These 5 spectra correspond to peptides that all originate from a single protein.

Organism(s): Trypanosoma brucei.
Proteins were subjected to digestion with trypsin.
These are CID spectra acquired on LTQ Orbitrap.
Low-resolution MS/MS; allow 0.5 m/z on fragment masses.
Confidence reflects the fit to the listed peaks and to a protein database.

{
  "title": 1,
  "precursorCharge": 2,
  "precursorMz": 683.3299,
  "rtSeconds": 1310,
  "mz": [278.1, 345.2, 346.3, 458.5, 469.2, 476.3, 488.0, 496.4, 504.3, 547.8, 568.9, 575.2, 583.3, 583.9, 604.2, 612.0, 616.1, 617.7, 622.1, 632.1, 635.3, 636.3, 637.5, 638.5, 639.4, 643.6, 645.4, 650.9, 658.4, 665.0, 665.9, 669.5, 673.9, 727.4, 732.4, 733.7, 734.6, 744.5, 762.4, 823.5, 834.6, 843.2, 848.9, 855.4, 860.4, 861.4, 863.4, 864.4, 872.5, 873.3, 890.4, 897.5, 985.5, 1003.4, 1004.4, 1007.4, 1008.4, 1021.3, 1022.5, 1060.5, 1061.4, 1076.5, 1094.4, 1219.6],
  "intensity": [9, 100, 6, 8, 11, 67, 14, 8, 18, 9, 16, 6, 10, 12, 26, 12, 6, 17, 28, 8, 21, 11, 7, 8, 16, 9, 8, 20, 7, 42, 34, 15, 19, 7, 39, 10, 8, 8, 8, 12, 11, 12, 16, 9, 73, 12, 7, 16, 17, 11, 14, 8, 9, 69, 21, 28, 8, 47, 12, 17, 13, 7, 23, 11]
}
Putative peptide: EAASFQQQMPTK
Certainty: near certain, 99%
Other possibilities: none in contention
Peak labels: 345.2 is y3; 476.3 is y4; 504.3 is y8++; 547.8 is y9++; 583.3 is y10++; 604.2 is y5; 616.1 is b6-H2O; 732.4 is y6; 762.4 is b7; 860.4 is y7; 861.4 is y7 13C; 872.5 is b8-H2O; 890.4 is b8; 1003.4 is b9-H2O; 1007.4 is y8; 1008.4 is y8 13C; 1021.3 is b9; 1076.5 is y9-H2O; 1094.4 is y9; 1219.6 is b11 or y11-NH3

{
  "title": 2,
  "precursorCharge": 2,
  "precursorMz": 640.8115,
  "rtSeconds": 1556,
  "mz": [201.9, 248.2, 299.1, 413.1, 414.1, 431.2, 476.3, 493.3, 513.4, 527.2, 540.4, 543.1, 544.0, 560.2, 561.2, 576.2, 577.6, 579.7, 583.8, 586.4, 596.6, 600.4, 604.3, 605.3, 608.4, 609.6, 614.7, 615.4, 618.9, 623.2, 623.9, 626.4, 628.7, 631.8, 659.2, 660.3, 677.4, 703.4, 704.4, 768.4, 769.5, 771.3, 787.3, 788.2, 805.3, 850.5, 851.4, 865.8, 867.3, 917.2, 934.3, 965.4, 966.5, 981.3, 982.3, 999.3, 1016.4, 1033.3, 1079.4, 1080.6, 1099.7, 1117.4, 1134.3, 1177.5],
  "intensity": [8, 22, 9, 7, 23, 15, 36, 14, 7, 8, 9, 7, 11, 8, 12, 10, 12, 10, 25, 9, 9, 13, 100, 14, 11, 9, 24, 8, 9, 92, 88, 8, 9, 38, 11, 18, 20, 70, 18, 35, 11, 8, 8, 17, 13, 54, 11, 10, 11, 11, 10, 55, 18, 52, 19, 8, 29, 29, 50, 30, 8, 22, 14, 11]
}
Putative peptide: NSNDFVQEVTK
Certainty: near certain, 99%
Other possibilities: none in contention
Peak labels: 201.9 is b2; 248.2 is y2; 299.1 is b3-NH3; 413.1 is b4-H2O; 414.1 is b4-NH3; 431.2 is b4; 476.3 is y4; 540.4 is y9++; 560.2 is b5-H2O; 561.2 is b5-NH3; 583.8 is y10++; 604.3 is y5; 605.3 is y5 13C; 631.8 is parent-H2O++; 659.2 is b6-H2O; 660.3 is b6-NH3; 677.4 is b6; 703.4 is y6; 704.4 is y6 13C; 787.3 is b7-H2O; 788.2 is b7-NH3; 805.3 is b7; 850.5 is y7; 851.4 is y7 13C; 934.3 is b8; 965.4 is y8; 966.5 is y8 13C; 1016.4 is b9-NH3; 1033.3 is b9; 1079.4 is y9; 1080.6 is y9 13C; 1117.4 is b10-NH3; 1134.3 is b10

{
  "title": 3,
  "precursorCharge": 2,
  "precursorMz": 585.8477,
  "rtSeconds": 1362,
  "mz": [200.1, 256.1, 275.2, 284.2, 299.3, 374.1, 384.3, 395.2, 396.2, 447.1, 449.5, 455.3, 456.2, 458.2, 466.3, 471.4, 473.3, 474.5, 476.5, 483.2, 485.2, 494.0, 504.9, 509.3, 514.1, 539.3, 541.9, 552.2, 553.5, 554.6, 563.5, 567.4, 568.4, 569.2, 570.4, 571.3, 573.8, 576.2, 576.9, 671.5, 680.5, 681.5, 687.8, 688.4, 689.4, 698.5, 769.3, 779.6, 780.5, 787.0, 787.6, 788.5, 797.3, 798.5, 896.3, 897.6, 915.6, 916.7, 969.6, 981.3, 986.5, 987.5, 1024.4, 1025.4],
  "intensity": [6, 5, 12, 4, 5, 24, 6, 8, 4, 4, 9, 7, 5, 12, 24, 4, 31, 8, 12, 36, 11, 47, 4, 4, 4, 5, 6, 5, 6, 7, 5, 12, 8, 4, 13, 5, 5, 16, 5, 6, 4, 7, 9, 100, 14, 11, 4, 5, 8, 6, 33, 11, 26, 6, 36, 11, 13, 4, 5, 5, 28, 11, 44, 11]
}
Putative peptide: AIAQVSQVVQK
Certainty: near certain, 99%
Other possibilities: none in contention
Peak labels: 256.1 is b3; 275.2 is y2; 374.1 is y3; 384.3 is b4; 449.5 is y8-H2O++; 458.2 is y8++; 466.3 is b5-NH3; 473.3 is y4; 474.5 is y4 13C; 483.2 is b5; 494.0 is y9++; 552.2 is b6-H2O; 570.4 is b6; 571.3 is b6 13C; 576.9 is parent-H2O++; 680.5 is b7-H2O; 681.5 is b7-NH3; 688.4 is y6; 689.4 is y6 13C; 698.5 is b7; 779.6 is b8-H2O; 780.5 is b8-NH3; 787.6 is y7; 788.5 is y7 13C; 797.3 is b8; 798.5 is b8 13C; 896.3 is b9; 915.6 is y8; 916.7 is y8 13C; 969.6 is y9-NH3; 986.5 is y9; 987.5 is y9 13C; 1024.4 is b10; 1025.4 is b10 13C

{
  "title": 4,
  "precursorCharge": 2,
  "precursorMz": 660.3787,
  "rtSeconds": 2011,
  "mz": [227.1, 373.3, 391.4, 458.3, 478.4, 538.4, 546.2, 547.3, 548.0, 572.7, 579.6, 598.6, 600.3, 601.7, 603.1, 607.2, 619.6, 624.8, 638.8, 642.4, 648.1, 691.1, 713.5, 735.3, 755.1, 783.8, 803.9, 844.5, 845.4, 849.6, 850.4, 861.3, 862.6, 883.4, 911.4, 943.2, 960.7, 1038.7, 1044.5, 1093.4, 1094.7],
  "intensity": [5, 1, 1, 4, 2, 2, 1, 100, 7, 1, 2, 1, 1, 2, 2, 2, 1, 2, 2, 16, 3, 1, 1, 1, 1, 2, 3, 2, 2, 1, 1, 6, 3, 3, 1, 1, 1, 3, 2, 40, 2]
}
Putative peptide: LLPIYLETTEK
Certainty: near certain, 99%
Other possibilities: none in contention
Peak labels: 227.1 is b2; 547.3 is y9++; 600.3 is b5; 607.2 is y5; 883.4 is y7; 1044.5 is b9; 1093.4 is y9

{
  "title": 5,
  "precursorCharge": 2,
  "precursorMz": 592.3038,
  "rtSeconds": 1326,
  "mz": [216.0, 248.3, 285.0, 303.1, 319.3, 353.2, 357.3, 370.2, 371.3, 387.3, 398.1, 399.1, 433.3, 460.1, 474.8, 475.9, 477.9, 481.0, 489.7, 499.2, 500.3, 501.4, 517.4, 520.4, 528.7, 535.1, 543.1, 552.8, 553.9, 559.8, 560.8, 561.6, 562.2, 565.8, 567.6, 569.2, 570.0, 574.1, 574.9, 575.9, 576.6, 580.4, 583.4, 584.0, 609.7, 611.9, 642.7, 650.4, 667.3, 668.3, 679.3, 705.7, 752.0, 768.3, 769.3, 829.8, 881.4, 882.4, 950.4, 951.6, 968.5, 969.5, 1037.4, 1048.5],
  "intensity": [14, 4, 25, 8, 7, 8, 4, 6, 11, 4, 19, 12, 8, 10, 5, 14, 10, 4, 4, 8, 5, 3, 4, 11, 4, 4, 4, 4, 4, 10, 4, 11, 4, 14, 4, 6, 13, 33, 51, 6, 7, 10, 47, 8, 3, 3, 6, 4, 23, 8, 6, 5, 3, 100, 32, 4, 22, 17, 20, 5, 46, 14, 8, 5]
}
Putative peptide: TNSITFSNATK
Certainty: near certain, 99%
Other possibilities: none in contention
Peak labels: 216.0 is b2; 285.0 is b3-H2O; 303.1 is b3; 319.3 is y3; 398.1 is b4-H2O; 433.3 is y4; 475.9 is y9-H2O++; 499.2 is b5-H2O; 520.4 is y5; 583.4 is parent-H2O++; 667.3 is y6; 668.3 is y6 13C; 768.3 is y7; 769.3 is y7 13C; 881.4 is y8; 950.4 is y9-H2O; 951.6 is y9-H2O 13C; 968.5 is y9; 969.5 is y9 13C; 1037.4 is b10

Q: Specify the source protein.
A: Eukaryotic translation initiation factor 3 subunit A (Tb07.2F2.320, Q57VK2).

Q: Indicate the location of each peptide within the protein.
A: LLPIYLETTEK (172-182), AIAQVSQVVQK (417-427), TNSITFSNATK (496-506), NSNDFVQEVTK (637-647), EAASFQQQMPTK (728-739).

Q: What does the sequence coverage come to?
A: The peptides include 56 of the 762 residues of the protein (7%).